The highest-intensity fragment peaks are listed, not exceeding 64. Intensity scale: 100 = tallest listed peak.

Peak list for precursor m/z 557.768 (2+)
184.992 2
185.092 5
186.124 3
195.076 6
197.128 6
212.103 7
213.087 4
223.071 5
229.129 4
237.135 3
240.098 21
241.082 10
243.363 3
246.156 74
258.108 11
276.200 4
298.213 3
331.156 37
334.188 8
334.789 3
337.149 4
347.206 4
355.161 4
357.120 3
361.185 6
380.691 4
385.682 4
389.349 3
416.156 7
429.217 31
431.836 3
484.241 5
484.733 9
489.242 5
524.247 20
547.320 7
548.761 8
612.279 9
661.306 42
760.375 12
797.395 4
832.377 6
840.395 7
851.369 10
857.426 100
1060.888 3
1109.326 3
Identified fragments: 246.156 = y2; 361.185 = y3; 524.247 = y4; 661.306 = y5; 331.156 = y5^2; 760.375 = y6; 380.691 = y6^2; 857.426 = y7; 429.217 = y7^2; 258.108 = b2; 355.161 = b3; 229.129 = y2-NH3; 840.395 = y7-NH3; 484.241 = y8-H2O^2; 484.733 = y8-NH3^2; 240.098 = b2-H2O; 241.082 = b2-NH3; 337.149 = b3-H2O; 851.369 = b7-H2O; 548.761 = precursor-H2O^2; 197.128 = internal PV; 237.135 = internal VH; 334.188 = internal PVH; 416.156 = internal HYD; 612.279 = internal PVHYD
Candidates, best first:
- EQPVHYDAR - very strong
Modified residues: none | Monoisotopic mass: 1113.5203 Da | Matched intensity: 83% | Bond coverage: 6 of 8 | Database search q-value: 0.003 | From protein: Helicase HerA central domain-containing protein (CT1094, Q8KDF6) | Protein positions: 26-34 | Measured neutral mass: 1113.521 Da

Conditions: Species of origin: Chlorobaculum tepidum TLS. Recorded for this sample: material: extracellular sulfur globules; time: 40 hours post incubation. Digestion was done with trypsin. Dissociation method: HCD.